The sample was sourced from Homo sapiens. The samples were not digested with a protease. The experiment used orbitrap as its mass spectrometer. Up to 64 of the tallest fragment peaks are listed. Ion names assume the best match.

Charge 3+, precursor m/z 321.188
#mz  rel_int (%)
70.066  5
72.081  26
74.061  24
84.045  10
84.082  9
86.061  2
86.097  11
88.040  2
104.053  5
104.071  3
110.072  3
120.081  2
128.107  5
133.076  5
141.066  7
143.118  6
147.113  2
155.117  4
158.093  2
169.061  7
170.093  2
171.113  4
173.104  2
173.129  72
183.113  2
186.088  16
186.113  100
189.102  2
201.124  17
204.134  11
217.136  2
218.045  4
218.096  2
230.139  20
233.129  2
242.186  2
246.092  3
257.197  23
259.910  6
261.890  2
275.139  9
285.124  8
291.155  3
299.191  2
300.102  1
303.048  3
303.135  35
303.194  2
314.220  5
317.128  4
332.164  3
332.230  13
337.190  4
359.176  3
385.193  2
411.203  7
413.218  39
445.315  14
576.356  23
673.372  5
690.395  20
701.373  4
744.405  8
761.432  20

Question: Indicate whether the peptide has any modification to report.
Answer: No reportable modification.

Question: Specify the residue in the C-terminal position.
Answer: The residue is lysine (K).

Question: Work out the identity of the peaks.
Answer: 147.11 y1; 74.06 y1^2+; 204.13 y2; 332.23 y3; 445.32 y4; 576.36 y5; 690.40 y6; 761.43 y7; 201.12 b2; 314.22 y3-H2O; 673.37 y6-NH3; 337.19 y6-NH3^2+; 744.41 y7-NH3; 183.11 b2-H2O; 173.13 a2; 143.12 internal VA-CO; 158.09 internal AN-CO; 171.11 internal VA; 186.09 internal AN; 218.10 internal NM-CO; 242.19 internal IK; 246.09 internal NM; 317.13 internal ANM; 359.18 internal NMI; 72.08 V immonium; 84.08 K-NH3 immonium; 86.10 L/I immonium; 104.05 M immonium

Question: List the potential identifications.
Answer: TVANMIKGK, 0.99